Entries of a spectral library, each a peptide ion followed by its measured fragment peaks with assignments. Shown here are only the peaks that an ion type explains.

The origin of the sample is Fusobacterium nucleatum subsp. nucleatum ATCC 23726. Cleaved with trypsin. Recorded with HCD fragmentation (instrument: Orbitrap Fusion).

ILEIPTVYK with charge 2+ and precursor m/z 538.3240
129.102	65 = y1-H2O
130.086	32 = y1-NH3
136.076	27 = Y immonium
147.113	58 = y1
199.181	100 = a2
227.176	48 = b2
280.166	36 = internal-PTV-H2O
298.177	25 = internal-PTV
310.177	34 = y2
356.219	17 = b3
409.246	17 = y3
607.347	98 = y5
720.430	20 = y6
849.474	25 = y7
962.557	14 = y8
How sure: confident